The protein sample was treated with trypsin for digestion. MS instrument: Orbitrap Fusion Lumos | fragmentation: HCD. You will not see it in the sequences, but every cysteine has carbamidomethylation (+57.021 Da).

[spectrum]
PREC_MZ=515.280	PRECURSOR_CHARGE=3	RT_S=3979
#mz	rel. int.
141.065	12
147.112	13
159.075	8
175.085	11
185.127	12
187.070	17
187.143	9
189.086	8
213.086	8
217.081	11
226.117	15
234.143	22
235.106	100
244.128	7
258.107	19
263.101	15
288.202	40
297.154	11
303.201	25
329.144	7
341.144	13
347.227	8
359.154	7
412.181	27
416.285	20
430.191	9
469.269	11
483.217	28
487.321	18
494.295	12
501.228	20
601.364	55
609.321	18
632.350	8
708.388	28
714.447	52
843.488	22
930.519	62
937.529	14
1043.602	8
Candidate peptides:
1) ADAATAISELNALGVK (0.99)
Formula: C66H114N18O24 | Share of listed intensity explained: 58% | Bonds covered: 13 of 15 | Measured neutral mass: 1542.818 Da | Stretches of unproven order: A1-D2, G14-V15
Ion assignments:
* 930.519 = y9
* 601.364 = y6
* 714.447 = y7
* 483.217 = b6-H2O
* 412.181 = b5-H2O
* 303.201 = y3
* 843.488 = y8
* 501.228 = b6
* 416.285 = y4
* 258.107 = b3
* 487.321 = y5
* 187.070 = b2
* 226.117 = int. AAT-H2O
* 147.112 = y1
* 185.127 = int. AI
* 217.081 = int. SE
* 430.191 = b5
* 1043.602 = y10
* 159.075 = a2
* 189.086 = int. SE-CO
* 359.154 = int. DAAT
* 244.128 = int. AAT
* 329.144 = b4